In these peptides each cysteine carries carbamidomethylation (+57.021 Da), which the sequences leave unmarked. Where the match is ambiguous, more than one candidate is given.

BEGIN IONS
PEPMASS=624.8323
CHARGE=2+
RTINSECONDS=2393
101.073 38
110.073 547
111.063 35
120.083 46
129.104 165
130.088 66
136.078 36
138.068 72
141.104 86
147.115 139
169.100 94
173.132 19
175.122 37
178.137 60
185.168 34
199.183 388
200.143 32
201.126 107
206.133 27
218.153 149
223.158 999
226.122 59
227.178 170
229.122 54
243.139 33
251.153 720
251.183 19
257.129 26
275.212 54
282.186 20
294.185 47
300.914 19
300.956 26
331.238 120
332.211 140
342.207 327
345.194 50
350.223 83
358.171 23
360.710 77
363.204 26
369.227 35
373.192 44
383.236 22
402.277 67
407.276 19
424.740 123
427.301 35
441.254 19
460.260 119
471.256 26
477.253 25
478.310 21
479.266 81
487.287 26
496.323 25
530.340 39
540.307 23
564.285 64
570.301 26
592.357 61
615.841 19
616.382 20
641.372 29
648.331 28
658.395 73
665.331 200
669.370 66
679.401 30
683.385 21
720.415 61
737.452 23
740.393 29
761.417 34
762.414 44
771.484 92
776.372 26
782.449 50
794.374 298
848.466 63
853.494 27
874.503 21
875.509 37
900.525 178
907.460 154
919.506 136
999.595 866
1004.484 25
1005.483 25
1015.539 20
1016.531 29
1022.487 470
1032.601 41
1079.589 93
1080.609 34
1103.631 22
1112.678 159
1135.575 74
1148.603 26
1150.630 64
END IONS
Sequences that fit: {"ILDIETSNTSR": "likely, 70%", "LLDIETSNTSR": "long shot, 30%"}
Observed mass: 1247.650 Da
Explained peaks for the leading candidate: y1+ (175.122) | a2+ (199.183) | b2+ (227.178) | b3+ (342.207) | y3-H2O+ (345.194) | y3+ (363.204) | y4+ (477.253) | y5+ (564.285) | y6+ (665.331) | y7+ (794.374) | y8+ (907.460) | y9-H2O+ (1004.484) | y9-H2O+ isotope (1005.483) | y9+ (1022.487) | y10+ (1135.575)
Likely also present: HIVEIQQALAK (2+), giving y1+ (147.115) | y2+ (218.153) | b2+ (251.153) | y3+ (331.238) | b3+ (350.223) | y4+ (402.277) | b4+ (479.266) | y5+ (530.340) | b5+ (592.357) | y6+ (658.395) | b6+ (720.415) | y7+ (771.484) | y8+ (900.525) | b8+ (919.506) | y9+ (999.595) | b9+ (1032.601) | b10+ (1103.631) | y10+ (1112.678)

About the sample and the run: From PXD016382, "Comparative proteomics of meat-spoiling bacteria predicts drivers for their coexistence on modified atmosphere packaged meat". Experimental condition: material: bacterial cells; medium: meat simulation medium; time: exponential growth phase. For digestion, trypsin was used. MS/MS on Q Exactive HF-X, fragmentation by HCD.